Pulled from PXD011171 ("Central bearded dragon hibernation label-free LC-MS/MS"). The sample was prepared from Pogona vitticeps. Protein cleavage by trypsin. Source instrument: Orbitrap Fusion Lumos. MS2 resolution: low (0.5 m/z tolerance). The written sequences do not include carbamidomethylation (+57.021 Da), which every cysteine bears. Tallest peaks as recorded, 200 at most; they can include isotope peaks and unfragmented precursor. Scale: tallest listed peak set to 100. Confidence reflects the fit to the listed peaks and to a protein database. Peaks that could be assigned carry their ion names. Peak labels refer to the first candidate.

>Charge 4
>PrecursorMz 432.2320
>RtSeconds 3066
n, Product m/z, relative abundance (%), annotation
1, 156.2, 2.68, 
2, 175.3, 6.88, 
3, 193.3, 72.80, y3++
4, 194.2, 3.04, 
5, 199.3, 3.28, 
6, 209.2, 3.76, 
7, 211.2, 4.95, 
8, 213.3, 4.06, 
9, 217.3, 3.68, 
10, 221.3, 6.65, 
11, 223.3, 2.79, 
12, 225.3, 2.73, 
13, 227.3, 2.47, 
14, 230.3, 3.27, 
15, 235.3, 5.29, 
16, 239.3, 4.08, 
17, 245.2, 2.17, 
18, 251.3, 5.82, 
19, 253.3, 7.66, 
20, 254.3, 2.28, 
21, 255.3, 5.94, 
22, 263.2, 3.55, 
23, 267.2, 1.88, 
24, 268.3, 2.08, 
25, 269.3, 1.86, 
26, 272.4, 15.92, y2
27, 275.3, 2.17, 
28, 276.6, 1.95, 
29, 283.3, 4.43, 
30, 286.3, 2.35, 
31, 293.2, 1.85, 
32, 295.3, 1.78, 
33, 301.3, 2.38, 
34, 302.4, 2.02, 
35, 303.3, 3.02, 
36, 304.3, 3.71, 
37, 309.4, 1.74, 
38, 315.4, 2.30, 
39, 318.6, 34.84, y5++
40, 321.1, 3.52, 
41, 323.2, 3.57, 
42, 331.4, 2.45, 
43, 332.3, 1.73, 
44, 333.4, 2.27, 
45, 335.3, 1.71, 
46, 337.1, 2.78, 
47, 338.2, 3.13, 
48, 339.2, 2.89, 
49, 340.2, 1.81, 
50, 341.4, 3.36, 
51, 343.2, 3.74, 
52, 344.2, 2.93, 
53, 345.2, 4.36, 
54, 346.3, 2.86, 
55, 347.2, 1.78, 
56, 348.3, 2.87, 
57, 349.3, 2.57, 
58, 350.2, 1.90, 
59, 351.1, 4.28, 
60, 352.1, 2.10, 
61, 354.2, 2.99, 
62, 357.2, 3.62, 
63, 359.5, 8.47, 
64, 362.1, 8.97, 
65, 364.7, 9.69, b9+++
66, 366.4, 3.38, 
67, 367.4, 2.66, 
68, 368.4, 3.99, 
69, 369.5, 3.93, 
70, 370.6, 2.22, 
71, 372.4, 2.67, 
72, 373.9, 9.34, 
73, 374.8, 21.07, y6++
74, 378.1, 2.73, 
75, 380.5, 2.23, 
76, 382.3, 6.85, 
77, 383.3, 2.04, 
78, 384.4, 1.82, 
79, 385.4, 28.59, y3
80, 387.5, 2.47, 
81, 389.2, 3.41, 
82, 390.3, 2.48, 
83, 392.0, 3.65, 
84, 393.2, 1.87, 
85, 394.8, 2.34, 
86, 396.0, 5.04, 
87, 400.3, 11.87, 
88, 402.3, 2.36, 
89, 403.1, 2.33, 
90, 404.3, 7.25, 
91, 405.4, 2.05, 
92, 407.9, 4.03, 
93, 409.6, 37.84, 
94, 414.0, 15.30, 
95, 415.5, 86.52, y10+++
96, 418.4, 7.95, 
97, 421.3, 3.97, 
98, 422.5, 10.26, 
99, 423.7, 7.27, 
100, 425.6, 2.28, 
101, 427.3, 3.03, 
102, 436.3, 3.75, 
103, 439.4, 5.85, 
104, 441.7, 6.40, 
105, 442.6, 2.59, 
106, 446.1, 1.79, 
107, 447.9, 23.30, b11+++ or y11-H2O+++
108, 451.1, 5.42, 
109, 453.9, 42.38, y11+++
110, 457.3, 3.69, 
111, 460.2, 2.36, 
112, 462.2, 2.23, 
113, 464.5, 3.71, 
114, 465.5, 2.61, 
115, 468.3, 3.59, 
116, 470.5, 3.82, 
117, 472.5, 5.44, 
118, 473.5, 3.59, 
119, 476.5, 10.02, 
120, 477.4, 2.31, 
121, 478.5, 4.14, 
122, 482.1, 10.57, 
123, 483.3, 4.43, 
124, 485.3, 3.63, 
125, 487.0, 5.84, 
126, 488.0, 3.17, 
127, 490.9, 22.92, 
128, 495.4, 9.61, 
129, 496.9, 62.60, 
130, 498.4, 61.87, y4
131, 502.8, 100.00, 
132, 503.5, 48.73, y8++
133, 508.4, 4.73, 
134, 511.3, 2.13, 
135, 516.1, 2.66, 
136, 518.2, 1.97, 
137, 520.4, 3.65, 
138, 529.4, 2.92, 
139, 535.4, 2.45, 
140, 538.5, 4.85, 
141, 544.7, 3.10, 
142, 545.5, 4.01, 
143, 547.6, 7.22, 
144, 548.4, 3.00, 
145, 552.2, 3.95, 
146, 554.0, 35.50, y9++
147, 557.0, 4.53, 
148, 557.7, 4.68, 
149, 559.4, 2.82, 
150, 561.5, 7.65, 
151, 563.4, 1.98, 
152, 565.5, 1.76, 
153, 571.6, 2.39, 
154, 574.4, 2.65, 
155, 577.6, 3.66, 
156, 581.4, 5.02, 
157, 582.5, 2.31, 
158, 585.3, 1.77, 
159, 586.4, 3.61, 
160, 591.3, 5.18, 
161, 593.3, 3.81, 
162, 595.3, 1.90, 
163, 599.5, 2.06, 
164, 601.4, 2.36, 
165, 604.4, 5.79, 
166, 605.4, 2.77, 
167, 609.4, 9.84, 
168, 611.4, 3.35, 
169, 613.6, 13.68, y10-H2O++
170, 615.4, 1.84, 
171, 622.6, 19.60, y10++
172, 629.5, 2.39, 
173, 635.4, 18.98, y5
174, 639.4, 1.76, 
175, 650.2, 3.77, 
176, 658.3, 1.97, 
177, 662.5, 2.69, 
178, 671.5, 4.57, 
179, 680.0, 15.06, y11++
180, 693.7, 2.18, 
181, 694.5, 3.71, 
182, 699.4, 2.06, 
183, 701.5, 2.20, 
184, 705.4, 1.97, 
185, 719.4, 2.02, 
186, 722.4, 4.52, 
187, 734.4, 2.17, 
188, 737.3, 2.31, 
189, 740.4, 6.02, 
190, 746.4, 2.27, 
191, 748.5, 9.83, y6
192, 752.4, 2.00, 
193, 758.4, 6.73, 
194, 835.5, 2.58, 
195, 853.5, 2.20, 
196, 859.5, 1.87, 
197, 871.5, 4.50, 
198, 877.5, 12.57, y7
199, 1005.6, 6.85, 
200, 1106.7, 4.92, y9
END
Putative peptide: GYFDHTKELHLLPR
Certainty: confident, 99%
Chemical formula: C80H120N22O21
Precursor error: -0.5 ppm
Share of listed intensity explained: 39%
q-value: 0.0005
Species: Pogona vitticeps